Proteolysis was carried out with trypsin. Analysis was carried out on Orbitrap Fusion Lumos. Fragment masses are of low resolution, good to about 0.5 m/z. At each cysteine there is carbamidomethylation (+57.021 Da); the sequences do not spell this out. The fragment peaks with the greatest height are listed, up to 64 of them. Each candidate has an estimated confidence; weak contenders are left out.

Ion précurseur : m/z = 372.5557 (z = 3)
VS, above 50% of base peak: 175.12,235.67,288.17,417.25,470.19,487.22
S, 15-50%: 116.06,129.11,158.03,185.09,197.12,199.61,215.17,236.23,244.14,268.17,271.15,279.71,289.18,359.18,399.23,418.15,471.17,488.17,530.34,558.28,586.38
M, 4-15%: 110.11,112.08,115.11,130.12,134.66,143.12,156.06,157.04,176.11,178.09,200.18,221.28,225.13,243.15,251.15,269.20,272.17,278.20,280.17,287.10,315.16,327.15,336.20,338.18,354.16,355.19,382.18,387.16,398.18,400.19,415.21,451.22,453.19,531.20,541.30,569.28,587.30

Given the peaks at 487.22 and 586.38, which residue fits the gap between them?
Here the gap is 99.16, a match for valine (V) with its residue mass of 99.07.

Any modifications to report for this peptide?
No.

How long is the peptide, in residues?
9 residues long.

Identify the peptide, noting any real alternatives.
* KRSDVIEIR: almost certain, 99%

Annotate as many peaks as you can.
b2^2 (143.12), y1 (175.12), b4^2 (244.14), b2-NH3 (268.17), y2 (288.17), y5^2 (315.16), b3-NH3 (355.19), y3-H2O (399.23), b7^2 (415.21), y3 (417.25), y3+i (418.15), b4 (487.22), b4+i (488.17), y4 (530.34), y4+i (531.20), b5 (586.38), b5+i (587.30)

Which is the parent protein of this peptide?
Pyruvate kinase I (pykF, P0AD62), residues 196 to 204.

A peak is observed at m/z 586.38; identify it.
m/z 586.38 is due to b5, that is, the first 5 residues (KRSDV), charge 1+.